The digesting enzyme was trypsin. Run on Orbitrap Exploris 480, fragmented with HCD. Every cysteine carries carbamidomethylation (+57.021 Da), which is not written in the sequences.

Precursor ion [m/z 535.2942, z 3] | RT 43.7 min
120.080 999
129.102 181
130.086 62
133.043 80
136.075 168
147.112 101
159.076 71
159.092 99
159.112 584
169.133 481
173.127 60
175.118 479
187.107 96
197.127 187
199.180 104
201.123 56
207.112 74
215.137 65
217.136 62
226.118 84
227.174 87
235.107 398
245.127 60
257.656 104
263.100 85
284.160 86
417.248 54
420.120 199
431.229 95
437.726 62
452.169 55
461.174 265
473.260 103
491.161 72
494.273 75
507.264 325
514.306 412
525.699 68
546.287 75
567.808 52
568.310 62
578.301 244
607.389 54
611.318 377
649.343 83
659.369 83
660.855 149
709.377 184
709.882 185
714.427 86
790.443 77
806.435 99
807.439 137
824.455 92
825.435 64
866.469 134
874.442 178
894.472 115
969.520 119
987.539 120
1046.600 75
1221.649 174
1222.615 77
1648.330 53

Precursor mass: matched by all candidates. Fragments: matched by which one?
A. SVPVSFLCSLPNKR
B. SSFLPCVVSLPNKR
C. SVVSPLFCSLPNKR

Selected: A, SVPVSFLCSLPNKR. Ion matches (b and y): 15 for A, 4 for B and 9 for C.

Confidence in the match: confident, 99%
Fragment matches: immonium F (120.080), a_2 (159.112), int VP-CO (169.133), y_1 (175.118), y_4 (514.306), int SF (235.107), y_10^2+ (611.318), int VP (197.127), y_12^2+ isotope (709.882), y_12^2+ (709.377), y_7 (874.442), y_10 (1221.649), y_11^2+ (660.855), y_8 (987.539), y_8-H2O (969.520), y_4^2+ (257.656), b_2 (187.107), int PVSF (431.229), b_3 (284.160), y_6 (714.427), immonium C(cam) (133.043), y_8^2+ (494.273), int SF-CO (207.112), y_7^2+ (437.726), y_9^2+ isotope (568.310), int SL-CO (173.127), int SL (201.123), y_3 (417.248), y_9^2+ (567.808)